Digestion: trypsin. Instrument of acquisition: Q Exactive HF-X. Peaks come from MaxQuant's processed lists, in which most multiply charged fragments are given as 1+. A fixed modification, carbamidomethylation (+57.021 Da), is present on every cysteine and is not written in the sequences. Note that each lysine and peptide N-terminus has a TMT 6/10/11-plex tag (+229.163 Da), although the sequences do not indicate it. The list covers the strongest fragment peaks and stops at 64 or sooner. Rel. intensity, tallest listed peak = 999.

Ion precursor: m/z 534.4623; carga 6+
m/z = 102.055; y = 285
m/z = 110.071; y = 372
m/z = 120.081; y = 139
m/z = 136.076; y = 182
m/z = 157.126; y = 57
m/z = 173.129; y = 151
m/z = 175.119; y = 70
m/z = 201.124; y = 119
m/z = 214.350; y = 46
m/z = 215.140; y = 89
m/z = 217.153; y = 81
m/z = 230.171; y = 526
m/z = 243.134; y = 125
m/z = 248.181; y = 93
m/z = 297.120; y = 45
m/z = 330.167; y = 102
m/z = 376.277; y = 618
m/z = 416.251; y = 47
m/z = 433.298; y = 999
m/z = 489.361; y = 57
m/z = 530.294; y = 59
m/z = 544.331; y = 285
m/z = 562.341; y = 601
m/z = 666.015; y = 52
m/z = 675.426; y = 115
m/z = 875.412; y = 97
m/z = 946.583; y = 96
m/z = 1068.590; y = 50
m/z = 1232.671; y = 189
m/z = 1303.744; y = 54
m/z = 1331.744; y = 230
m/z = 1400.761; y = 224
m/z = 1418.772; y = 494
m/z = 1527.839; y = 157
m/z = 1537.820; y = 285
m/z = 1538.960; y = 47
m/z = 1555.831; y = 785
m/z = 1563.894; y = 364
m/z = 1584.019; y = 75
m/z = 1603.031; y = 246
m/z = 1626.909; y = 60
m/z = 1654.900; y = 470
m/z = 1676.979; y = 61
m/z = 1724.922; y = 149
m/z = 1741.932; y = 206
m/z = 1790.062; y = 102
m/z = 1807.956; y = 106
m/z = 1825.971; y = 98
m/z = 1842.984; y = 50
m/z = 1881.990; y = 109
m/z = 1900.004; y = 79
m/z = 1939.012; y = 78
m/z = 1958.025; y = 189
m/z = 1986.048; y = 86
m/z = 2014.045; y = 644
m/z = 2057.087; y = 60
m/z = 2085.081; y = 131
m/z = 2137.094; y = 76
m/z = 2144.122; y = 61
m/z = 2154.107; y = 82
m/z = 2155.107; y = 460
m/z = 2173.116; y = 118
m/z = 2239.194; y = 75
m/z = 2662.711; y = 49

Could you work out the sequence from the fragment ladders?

The precursor at m/z 534.4623 with charge 6+ has a neutral mass of 3200.730 Da.

Take water plus a proton (19.018) as the start and read the y series from the C-terminus:
y1 376.277: +357.259 = K(+229.16)
y2 433.298: +57.021 = G
y3 562.341: +129.043 = E
y4 675.426: +113.085 = L/I
Step from the final y ion to the whole peptide (MH+): 2526.31 = residues left unassigned

b series, reading in from the N-terminus, initial value a proton (1.007):
b1 416.251: +415.244 = W with the terminal +229.16
b2 530.294: +114.043 = N
b ion 875.412: +345.118 = residues left unassigned
b ion 1232.671: +357.259 = K(+229.16)
b ion 1331.744: +99.073 = V
b ion 1418.772: +87.028 = S
b ion 1555.831: +137.059 = H
b ion 1654.900: +99.069 = V
b ion 1741.932: +87.032 = S
b ion 1842.984: +101.052 = T
b ion 1900.004: +57.020 = G
b ion 2014.045: +114.041 = a mass that would fit N, or G + G
b ion 2085.081: +71.036 = A

Between the cleavages of b 2085.081 and y 675.426, by the precursor mass: 442.24 = residues left unassigned

So far the sequence reads WN[345.118]KVSHVSTG[114.041]A[442.24]LEGK, with masses in place of the unread parts. I and L are not distinguished.

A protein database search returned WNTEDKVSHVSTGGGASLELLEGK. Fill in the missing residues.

The gap of 345.118 is TED, calculated 345.117.
The gap of 114.041 is GG, calculated 114.043.
The gap of 442.24 is SLEL, calculated 442.243.
Peptide mass: 3200.729 Da (calculated).

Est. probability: 99%
Explained peaks: 376.28 (y1), 433.30 (y2), 217.15 (y2^2), 562.34 (y3), 675.43 (y4), 416.25 (b1), 530.29 (b2), 875.41 (b5), 1232.67 (b6), 1331.74 (b7), 1418.77 (b8), 1555.83 (b9), 1654.90 (b10), 1741.93 (b11), 1842.98 (b12), 1900.00 (b13), 2014.05 (b15), 2085.08 (b16), 544.33 (y3-18), 1400.76 (b8-18), 1537.82 (b9-18), 1881.99 (b13-18), 1939.01 (b14-18), 2154.11 (b17-18), 1303.74 (a7), 1527.84 (a9), 1626.91 (a10), 1986.05 (a15), 2057.09 (a16), 173.13 (internal-SL-28), 201.12 (internal-SL), 215.14 (internal-LE-28), 243.13 (internal-LE), 330.17 (internal-SLE), 102.06 (immonium E), 110.07 (immonium H), 230.17 (tag ion)